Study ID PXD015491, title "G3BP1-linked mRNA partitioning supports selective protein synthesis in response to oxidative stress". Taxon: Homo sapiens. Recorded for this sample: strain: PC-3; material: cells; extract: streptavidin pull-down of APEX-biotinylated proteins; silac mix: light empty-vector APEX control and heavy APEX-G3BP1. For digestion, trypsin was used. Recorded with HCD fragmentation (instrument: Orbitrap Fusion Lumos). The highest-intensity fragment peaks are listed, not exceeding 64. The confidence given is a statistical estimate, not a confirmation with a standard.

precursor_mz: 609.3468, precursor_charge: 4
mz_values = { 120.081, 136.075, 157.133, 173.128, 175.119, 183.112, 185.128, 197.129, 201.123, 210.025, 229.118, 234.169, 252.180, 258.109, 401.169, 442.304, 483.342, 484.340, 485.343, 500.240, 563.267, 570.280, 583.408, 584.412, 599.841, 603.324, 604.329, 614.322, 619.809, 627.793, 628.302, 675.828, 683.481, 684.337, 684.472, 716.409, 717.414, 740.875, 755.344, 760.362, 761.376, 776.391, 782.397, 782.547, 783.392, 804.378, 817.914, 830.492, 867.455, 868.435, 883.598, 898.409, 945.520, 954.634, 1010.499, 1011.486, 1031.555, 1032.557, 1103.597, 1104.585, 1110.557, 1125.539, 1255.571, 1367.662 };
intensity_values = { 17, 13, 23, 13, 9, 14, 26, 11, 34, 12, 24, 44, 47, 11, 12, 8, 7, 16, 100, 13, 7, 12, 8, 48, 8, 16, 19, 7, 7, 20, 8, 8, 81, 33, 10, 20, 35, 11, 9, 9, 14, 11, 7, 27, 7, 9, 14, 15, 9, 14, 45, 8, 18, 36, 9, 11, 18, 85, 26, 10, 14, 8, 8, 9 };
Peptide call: LDGDVLM[+15.9949]K[+8.0142]DVQEIATVVVPK[+8.0142]PK[+8.0142]
Estimated probability: 99%
Mods: oxidation on M7, a heavy SILAC label on K8, a heavy SILAC label on K20 and a heavy SILAC label on K22; Molecular formula: C89[13C]18H184N20[15N]6O34S; Precursor error: -1.4 ppm; Intensity explained: 57%; Bond coverage: 15 of 21; Source protein: Protein LLP homolog (LLPH, Q9BRT6); Order taken from the database: L1-D2, G3-D4, L6-M7, K8-D9, P19-K20, P21-K22
Annotation: 157.13 is internal-IA-CO, 185.13 is internal-IA, 197.13 is internal-VP, 201.12 is a2, 229.12 is b2, 234.17 is y2-H2O, 252.18 is y2, 258.11 is internal-QE, 401.17 is b4, 442.30 is y8++, 485.34 is y4, 500.24 is b5, 584.41 is y5, 619.81 is b11++, 675.83 is b12-NH3++, 683.48 is y6, 684.34 is b12++, 740.88 is b13++, 760.36 is b7, 776.39 is b14++, 782.55 is y7, 817.91 is b15-H2O++, 867.46 is b16-H2O++, 883.60 is y8, 954.63 is y9, 1011.49 is b9, 1110.56 is b10, 1367.66 is b12